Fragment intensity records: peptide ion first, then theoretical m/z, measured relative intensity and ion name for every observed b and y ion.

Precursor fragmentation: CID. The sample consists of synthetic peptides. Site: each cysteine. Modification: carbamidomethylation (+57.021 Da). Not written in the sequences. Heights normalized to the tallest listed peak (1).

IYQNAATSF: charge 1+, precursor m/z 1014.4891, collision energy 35
354.166 Th, 0.018 <y3+>
405.213 Th, 0.096 <b3+>
425.203 Th, 0.023 <y4+>
496.240 Th, 0.054 <y5+>
519.256 Th, 0.150 <b4+>
590.293 Th, 0.593 <b5+>
610.283 Th, 0.177 <y6+>
661.330 Th, 1.000 <b6+>
738.342 Th, 0.330 <y7+>
762.378 Th, 0.829 <b7+>
849.410 Th, 0.984 <b8+>
901.405 Th, 0.022 <y8+>

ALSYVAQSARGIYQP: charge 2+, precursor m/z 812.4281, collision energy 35
244.129 Th, 0.013 <y2+>
272.160 Th, 0.001 <b3+>
407.193 Th, 0.098 <y3+>
435.224 Th, 0.004 <b4+>
446.238 Th, 0.001 <y8++>
510.267 Th, 0.002 <y9++>
520.277 Th, 0.002 <y4+>
524.283 Th, 0.010 <b10++>
534.292 Th, 0.017 <b5+>
545.786 Th, 0.002 <y10++>
552.793 Th, 0.039 <b11++>
577.298 Th, 0.037 <y5+>
595.320 Th, 0.127 <y11++>
605.329 Th, 0.018 <b6+>
609.336 Th, 0.250 <b12++>
676.852 Th, 0.026 <y12++>
690.867 Th, 0.348 <b13++>
720.367 Th, 0.005 <y13++>
733.388 Th, 0.056 <b7+>
733.399 Th, 0.056 <y6+>
754.896 Th, 1.000 <b14++>
804.436 Th, 0.019 <y7+>
820.420 Th, 0.006 <b8+>
891.457 Th, 0.044 <b9+>
891.468 Th, 0.044 <y8+>
1019.527 Th, 0.015 <y9+>
1047.558 Th, 0.193 <b10+>
1090.564 Th, 0.023 <y10+>
1104.580 Th, 0.052 <b11+>
1189.632 Th, 0.004 <y11+>
1217.664 Th, 0.741 <b12+>
1352.696 Th, 0.001 <y12+>
1380.727 Th, 0.255 <b13+>
1508.786 Th, 0.031 <b14+>

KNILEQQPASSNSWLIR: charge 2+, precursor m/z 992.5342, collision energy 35
288.203 Th, 0.005 <y2+>
356.229 Th, 0.013 <b3+>
401.287 Th, 0.015 <y3+>
469.313 Th, 0.019 <b4+>
476.267 Th, 0.001 <b8++>
517.275 Th, 0.009 <y9++>
555.301 Th, 0.001 <b10++>
565.801 Th, 0.002 <y10++>
587.366 Th, 0.019 <y4+>
598.356 Th, 0.047 <b5+>
629.831 Th, 0.001 <y11++>
674.398 Th, 0.030 <y5+>
699.355 Th, 0.002 <b13++>
726.414 Th, 0.052 <b6+>
758.381 Th, 0.003 <y13++>
788.441 Th, 0.030 <y6+>
792.394 Th, 0.008 <b14++>
814.923 Th, 0.008 <y14++>
854.473 Th, 0.174 <b7+>
871.465 Th, 0.005 <y15++>
875.473 Th, 0.065 <y7+>
905.478 Th, 0.004 <b16++>
928.487 Th, 0.066 <y16++>
951.526 Th, 0.015 <b8+>
962.505 Th, 0.089 <y8+>
1022.563 Th, 0.026 <b9+>
1033.542 Th, 0.036 <y9+>
1109.595 Th, 0.025 <b10+>
1130.595 Th, 1.000 <y10+>
1196.627 Th, 0.011 <b11+>
1258.654 Th, 0.207 <y11+>
1310.670 Th, 0.014 <b12+>
1386.712 Th, 0.190 <y12+>
1397.702 Th, 0.019 <b13+>
1515.755 Th, 0.138 <y13+>
1583.781 Th, 0.014 <b14+>
1628.839 Th, 0.078 <y14+>
1696.865 Th, 0.016 <b15+>
1741.923 Th, 0.028 <y15+>
1809.949 Th, 0.041 <b16+>
1855.966 Th, 0.013 <y16+>

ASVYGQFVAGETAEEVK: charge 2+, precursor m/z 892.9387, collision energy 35
258.145 Th, 0.006 <b3+>
375.224 Th, 0.060 <y3+>
421.208 Th, 0.031 <b4+>
431.711 Th, 0.004 <y8++>
467.230 Th, 0.006 <y9++>
478.230 Th, 0.012 <b5+>
504.266 Th, 0.102 <y4+>
575.304 Th, 0.093 <y5+>
590.298 Th, 0.013 <y11++>
606.288 Th, 0.058 <b6+>
654.328 Th, 0.008 <y12++>
676.351 Th, 0.248 <y6+>
682.838 Th, 0.014 <y13++>
753.357 Th, 0.103 <b7+>
764.370 Th, 0.378 <y14++>
805.394 Th, 0.169 <y7+>
813.904 Th, 0.120 <y15++>
852.425 Th, 0.175 <b8+>
857.420 Th, 0.021 <y16++>
862.415 Th, 1.000 <y8+>
923.462 Th, 0.123 <b9+>
933.452 Th, 0.941 <y9+>
980.484 Th, 0.050 <b10+>
1032.521 Th, 0.483 <y10+>
1109.526 Th, 0.082 <b11+>
1179.589 Th, 0.445 <y11+>
1210.574 Th, 0.050 <b12+>
1281.611 Th, 0.042 <b13+>
1307.648 Th, 0.095 <y12+>
1364.669 Th, 0.261 <y13+>
1410.654 Th, 0.071 <b14+>
1527.733 Th, 0.044 <y14+>
1539.696 Th, 0.063 <b15+>
1626.801 Th, 0.005 <y15+>
1638.765 Th, 0.073 <b16+>

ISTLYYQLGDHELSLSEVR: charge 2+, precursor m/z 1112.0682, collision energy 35
403.230 Th, 0.026 <y3+>
415.255 Th, 0.012 <b4+>
490.262 Th, 0.101 <y4+>
535.285 Th, 0.006 <y9++>
578.318 Th, 0.031 <b5+>
603.346 Th, 0.077 <y5+>
621.310 Th, 0.013 <y11++>
646.320 Th, 0.007 <b11++>
690.378 Th, 0.274 <y6+>
741.382 Th, 0.033 <b6+>
767.383 Th, 0.060 <b13++>
803.462 Th, 0.279 <y7+>
823.413 Th, 0.199 <y14++>
867.441 Th, 0.010 <b15++>
869.440 Th, 0.077 <b7+>
904.944 Th, 0.229 <y15++>
932.505 Th, 0.228 <y8+>
961.486 Th, 0.142 <y16++>
975.478 Th, 0.007 <b17++>
982.524 Th, 0.091 <b8+>
1012.010 Th, 0.240 <y17++>
1025.012 Th, 0.009 <b18++>
1039.546 Th, 0.039 <b9+>
1055.526 Th, 0.105 <y18++>
1069.564 Th, 0.585 <y9+>
1154.573 Th, 0.061 <b10+>
1184.591 Th, 0.176 <y10+>
1241.612 Th, 1.000 <y11+>
1291.632 Th, 0.109 <b11+>
1354.696 Th, 0.502 <y12+>
1420.674 Th, 0.168 <b12+>
1482.755 Th, 0.225 <y13+>
1533.758 Th, 0.215 <b13+>
1620.790 Th, 0.049 <b14+>
1645.818 Th, 0.277 <y14+>
1733.875 Th, 0.054 <b15+>
1808.881 Th, 0.094 <y15+>
1820.906 Th, 0.019 <b16+>
1921.965 Th, 0.006 <y16+>
1949.949 Th, 0.067 <b17+>

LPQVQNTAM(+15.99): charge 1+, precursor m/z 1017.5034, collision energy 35
338.138 Th, 0.055 <y3+>
339.203 Th, 0.087 <b3+>
438.271 Th, 0.196 <b4+>
452.181 Th, 0.114 <y4+>
566.330 Th, 0.759 <b5+>
580.240 Th, 0.300 <y5+>
679.308 Th, 0.310 <y6+>
680.373 Th, 0.772 <b6+>
781.420 Th, 0.533 <b7+>
807.367 Th, 0.248 <y7+>
852.457 Th, 1.000 <b8+>
904.419 Th, 0.382 <y8+>

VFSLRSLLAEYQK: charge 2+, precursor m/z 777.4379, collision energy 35
247.144 Th, 0.030 <b2+>
275.171 Th, 0.073 <y2+>
334.176 Th, 0.024 <b3+>
345.700 Th, 0.005 <b6++>
376.203 Th, 0.002 <y6++>
438.235 Th, 0.254 <y3+>
447.260 Th, 0.007 <b4+>
476.261 Th, 0.006 <y8++>
494.303 Th, 0.009 <b9++>
554.311 Th, 0.011 <y9++>
558.824 Th, 0.015 <b10++>
567.277 Th, 0.135 <y4+>
603.361 Th, 0.102 <b5+>
610.854 Th, 0.040 <y10++>
638.314 Th, 0.249 <y5+>
640.356 Th, 0.052 <b11++>
654.370 Th, 0.120 <y11++>
690.393 Th, 0.049 <b6+>
704.385 Th, 0.030 <b12++>
727.904 Th, 0.076 <y12++>
751.398 Th, 0.123 <y6+>
803.477 Th, 0.146 <b7+>
864.483 Th, 0.033 <y7+>
916.561 Th, 0.439 <b8+>
951.515 Th, 0.101 <y8+>
987.599 Th, 0.397 <b9+>
1107.616 Th, 0.035 <y9+>
1116.641 Th, 1.000 <b10+>
1220.700 Th, 0.014 <y10+>
1279.704 Th, 0.484 <b11+>
1307.732 Th, 0.056 <y11+>
1407.763 Th, 0.381 <b12+>
1454.800 Th, 0.002 <y12+>